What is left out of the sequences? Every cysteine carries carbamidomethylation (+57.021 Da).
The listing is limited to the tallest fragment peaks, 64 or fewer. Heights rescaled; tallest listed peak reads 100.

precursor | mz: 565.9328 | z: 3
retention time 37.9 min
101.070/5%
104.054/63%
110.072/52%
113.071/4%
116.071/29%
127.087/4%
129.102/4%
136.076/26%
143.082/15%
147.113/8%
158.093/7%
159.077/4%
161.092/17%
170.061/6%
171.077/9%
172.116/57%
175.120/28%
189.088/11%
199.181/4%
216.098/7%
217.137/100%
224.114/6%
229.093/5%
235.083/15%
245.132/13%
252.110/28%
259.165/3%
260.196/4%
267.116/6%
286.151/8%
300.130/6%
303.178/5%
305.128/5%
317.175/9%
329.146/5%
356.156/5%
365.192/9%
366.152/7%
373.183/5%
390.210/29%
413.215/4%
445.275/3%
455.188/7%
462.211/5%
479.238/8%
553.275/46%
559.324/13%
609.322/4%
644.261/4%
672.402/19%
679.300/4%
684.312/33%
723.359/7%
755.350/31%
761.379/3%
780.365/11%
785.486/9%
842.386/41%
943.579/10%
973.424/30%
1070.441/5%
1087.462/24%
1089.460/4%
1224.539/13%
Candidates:
1. MIINHNMSAMYSQR: 99%
Molecular formula: C70H114N22O21S3
Theoretical neutral mass: 1694.7691 Da
Precursor error: +4.4 ppm
Matched intensity: 67%
Bond coverage: 11 of 13
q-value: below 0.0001
Interpreted peaks: 217.14 -> a2 | 104.05 -> M immonium | 110.07 -> H immonium | 553.28 -> y4 | 842.39 -> y7 | 684.31 -> y5 | 755.35 -> y6 | 973.42 -> y8 | 390.21 -> y3 | 252.11 -> internal-NH | 175.12 -> y1 | 136.08 -> Y immonium | 1087.46 -> y9 | 1224.54 -> y10 | 245.13 -> b2 | 365.19 -> internal-INH | 479.24 -> internal-INHN | 286.15 -> y2-NH3 | 216.10 -> internal-SQ | 723.36 -> b6 | 366.15 -> internal-NHN | 158.09 -> y1-NH3 | 224.11 -> internal-NH-CO | 303.18 -> y2 | 373.18 -> y3-NH3 | 101.07 -> Q immonium | 1070.44 -> y9-NH3 | 462.21 -> b8-H2O^2 | 609.32 -> b5 | 159.08 -> internal-SA
Another precursor seems to contribute: STGTLLNNAIK [z=2] - 147.11 -> y1 | 189.09 -> b2 | 260.20 -> y2 | 445.28 -> y4 | 559.32 -> y5 | 672.40 -> y6 | 785.49 -> y7

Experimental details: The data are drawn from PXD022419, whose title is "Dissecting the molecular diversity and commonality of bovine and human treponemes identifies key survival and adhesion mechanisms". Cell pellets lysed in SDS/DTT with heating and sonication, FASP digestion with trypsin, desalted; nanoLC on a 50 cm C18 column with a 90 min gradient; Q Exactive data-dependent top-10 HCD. The enzyme used for digestion was trypsin. Acquisition instrument: Q Exactive.